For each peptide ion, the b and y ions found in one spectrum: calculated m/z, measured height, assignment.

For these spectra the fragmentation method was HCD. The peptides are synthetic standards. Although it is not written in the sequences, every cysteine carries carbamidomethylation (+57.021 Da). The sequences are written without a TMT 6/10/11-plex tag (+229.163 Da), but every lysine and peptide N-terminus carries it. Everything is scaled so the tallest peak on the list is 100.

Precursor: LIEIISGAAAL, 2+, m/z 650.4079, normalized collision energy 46
[132.102, 9] "y1"
[203.139, 5] "y2"
[343.254, 18] "b1"
[456.338, 17] "b2"
[585.381, 100] "b3"
[698.465, 81] "b4"
[811.549, 9] "b5"
[898.581, 4] "b6"
[955.603, 5] "b7"
[1026.640, 1] "b8"

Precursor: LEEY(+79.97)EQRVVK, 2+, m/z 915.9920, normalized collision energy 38
[343.254, 78] "b1"
[376.276, 100] "y1"
[429.790, 11] "y5^2"
[472.297, 55] "b2"
[475.344, 43] "y2"
[494.311, 2] "y6^2"
[574.413, 34] "y3"
[601.339, 34] "b3"
[615.826, 13] "y7^2"
[629.289, 27] "b7^2"
[678.824, 9] "b8^2"
[680.347, 12] "y8^2"
[728.358, 13] "b9^2"
[730.514, 10] "y4"
[744.868, 3] "y9^2"
[844.369, 10] "b4"
[858.572, 27] "y5"
[973.412, 15] "b5"
[987.615, 5] "y6"
[1101.470, 6] "b6"
[1230.645, 7] "y7"
[1257.571, 6] "b7"
[1356.640, 4] "b8"
[1359.687, 7] "y8"
[1455.708, 8] "b9"
[1488.730, 4] "y9"

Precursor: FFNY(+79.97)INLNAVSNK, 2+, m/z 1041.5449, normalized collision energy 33
[376.276, 50] "y1"
[377.239, 73] "b1"
[490.319, 29] "y2"
[524.307, 42] "b2"
[577.351, 100] "y3"
[638.350, 31] "b3"
[676.419, 33] "y4"
[747.456, 35] "y5"
[861.499, 44] "y6"
[881.380, 40] "b4"
[974.583, 19] "y7"
[994.464, 39] "b5"
[1088.626, 42] "y8"
[1108.507, 31] "b6"
[1201.710, 21] "y9"
[1221.591, 22] "b7"
[1335.634, 16] "b8"
[1406.671, 21] "b9"
[1444.740, 8] "y10"
[1505.739, 22] "b10"
[1558.783, 12] "y11"
[1705.851, 15] "y12"

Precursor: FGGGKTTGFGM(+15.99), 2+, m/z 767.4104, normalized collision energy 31
[166.053, 7] "y1"
[223.075, 11] "y2"
[370.143, 5] "y3"
[377.239, 49] "b1"
[427.165, 4] "y4"
[434.260, 13] "b2"
[453.284, 16] "b5^2"
[491.282, 7] "b3"
[503.808, 24] "b6^2"
[528.212, 2] "y5"
[548.303, 4] "b4"
[554.332, 41] "b7^2"
[582.843, 41] "b8^2"
[656.377, 100] "b9^2"
[684.887, 77] "b10^2"
[905.561, 4] "b5"
[1006.609, 3] "b6"
[1157.582, 10] "y10"
[1164.678, 2] "b8"

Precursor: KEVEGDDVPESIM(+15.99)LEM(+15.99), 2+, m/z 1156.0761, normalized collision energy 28
[166.053, 14] "y1"
[295.096, 21] "y2"
[408.180, 21] "y3"
[555.215, 43] "y4"
[587.428, 7] "b1"
[665.866, 29] "b8^2"
[755.331, 7] "y6"
[778.914, 21] "b10^2"
[815.539, 7] "b3"
[822.430, 36] "b11^2"
[878.972, 36] "b12^2"
[944.582, 14] "b4"
[952.490, 100] "b13^2"
[981.427, 57] "y8"
[1009.032, 50] "b14^2"
[1073.553, 71] "b15^2"
[1080.495, 14] "y9"
[1116.630, 29] "b6"
[1231.657, 57] "b7"
[1330.725, 86] "b8"
[1556.821, 7] "b10"

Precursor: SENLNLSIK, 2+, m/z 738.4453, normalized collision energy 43
[317.202, 22] "b1"
[376.276, 100] "y1"
[402.263, 5] "y5^2"
[446.245, 36] "b2"
[489.360, 32] "y2"
[560.288, 49] "b3"
[576.392, 29] "y3"
[673.372, 22] "b4"
[689.476, 16] "y4"
[787.415, 45] "b5"
[803.519, 11] "y5"
[900.499, 17] "b6"
[987.531, 21] "b7"

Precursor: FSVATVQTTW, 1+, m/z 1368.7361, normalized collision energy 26
[205.097, 1] "y1"
[306.145, 1] "y2"
[377.239, 8] "b1"
[464.271, 10] "b2"
[535.251, 3] "y4"
[563.339, 32] "b3"
[634.376, 44] "b4"
[735.424, 61] "b5"
[834.492, 100] "b6"
[962.551, 96] "b7"
[992.505, 2] "y9"
[1063.599, 72] "b8"
[1164.646, 63] "b9"

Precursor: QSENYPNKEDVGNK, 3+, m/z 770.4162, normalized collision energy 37
[358.229, 51] "b1"
[376.276, 32] "y1"
[445.261, 17] "b2"
[490.319, 14] "y2"
[547.340, 49] "y3"
[574.303, 29] "b3"
[624.372, 12] "y7^2"
[646.409, 85] "y4"
[681.393, 6] "y8^2"
[688.346, 63] "b4"
[710.385, 16] "b8^2"
[729.919, 69] "y9^2"
[761.435, 37] "y5"
[774.907, 22] "b9^2"
[811.451, 21] "y10^2"
[832.420, 100] "b10^2"
[851.410, 54] "b5"
[868.473, 19] "y11^2"
[881.954, 9] "b11^2"
[890.478, 23] "y6"
[910.465, 5] "b12^2"
[932.994, 7] "y12^2"
[948.462, 3] "b6"
[967.486, 16] "b13^2"
[976.510, 52] "y13^2"
[1062.505, 12] "b7"
[1361.779, 4] "y8"
[1458.832, 19] "y9"
[1663.833, 4] "b10"

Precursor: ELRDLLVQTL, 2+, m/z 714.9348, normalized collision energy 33
[132.102, 10] "y1"
[233.150, 26] "y2"
[359.213, 9] "b1"
[361.208, 9] "y3"
[428.758, 8] "b5^2"
[472.297, 3] "b2"
[485.300, 22] "b6^2"
[534.834, 34] "b7^2"
[598.864, 100] "b8^2"
[628.398, 6] "b3"
[649.388, 58] "b9^2"
[686.445, 3] "y6"
[743.425, 14] "b4"
[856.509, 2] "b5"
[969.593, 11] "b6"
[1068.661, 20] "b7"
[1070.657, 7] "y9"
[1196.720, 10] "b8"

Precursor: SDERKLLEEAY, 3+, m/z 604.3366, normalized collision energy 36
[182.081, 22] "y1"
[253.118, 9] "y2"
[317.202, 5] "b1"
[432.229, 99] "b2"
[561.272, 8] "b3"
[594.361, 5] "b6^2"
[625.869, 11] "y8^2"
[690.390, 100] "y9^2"
[715.424, 8] "b8^2"
[717.373, 3] "b4"
[747.904, 5] "y10^2"
[779.946, 16] "b9^2"
[815.464, 5] "b10^2"
[1094.630, 3] "y7"

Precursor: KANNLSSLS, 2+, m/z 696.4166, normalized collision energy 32
[219.134, 5] "y2"
[443.779, 41] "b4^2"
[500.321, 48] "b5^2"
[543.837, 77] "b6^2"
[587.353, 100] "b7^2"
[643.895, 37] "b8^2"
[658.465, 2] "b2"
[772.508, 2] "b3"
[886.551, 5] "b4"
[999.635, 4] "b5"
[1086.667, 3] "b6"
[1173.699, 2] "b7"

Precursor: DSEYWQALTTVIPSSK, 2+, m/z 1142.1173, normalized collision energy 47
[345.197, 43] "b1"
[376.276, 15] "y1"
[432.229, 29] "b2"
[463.308, 14] "y2"
[550.340, 9] "y3"
[561.272, 100] "b3"
[647.393, 45] "y4"
[724.335, 69] "b4"
[760.477, 5] "y5"
[910.414, 19] "b5"
[1038.473, 20] "b6"
[1109.510, 9] "b7"
[1222.594, 1] "b8"

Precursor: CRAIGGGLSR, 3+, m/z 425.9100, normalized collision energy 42
[175.119, 61] "y1"
[188.121, 2] "y3^2"
[262.151, 15] "y2"
[273.653, 31] "y6^2"
[309.173, 4] "b3^2"
[365.714, 2] "y8^2"
[375.235, 6] "y3"
[390.201, 25] "b1"
[394.226, 4] "b5^2"
[422.737, 14] "b6^2"
[432.257, 11] "y4"
[443.764, 4] "y9^2"
[451.247, 41] "b7^2"
[489.278, 19] "y5"
[507.789, 6] "b8^2"
[546.299, 100] "y6"
[551.305, 7] "b9^2"
[617.339, 1] "b3"
[659.383, 20] "y7"
[730.423, 20] "b4"
[844.466, 2] "b6"
[901.488, 8] "b7"

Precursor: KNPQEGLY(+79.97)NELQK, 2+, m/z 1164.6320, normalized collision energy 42
[376.276, 79] "y1"
[504.334, 46] "y2"
[556.827, 13] "b6^2"
[587.428, 81] "b1"
[613.369, 9] "b7^2"
[617.418, 34] "y3"
[701.471, 100] "b2"
[734.884, 3] "b8^2"
[746.461, 10] "y4"
[791.905, 3] "b9^2"
[798.524, 7] "b3"
[856.426, 2] "b10^2"
[860.504, 9] "y5"
[926.582, 14] "b4"
[1055.625, 12] "b5"
[1103.534, 2] "y6"
[1112.646, 8] "b6"
[1225.730, 5] "b7"
[1273.639, 3] "y8"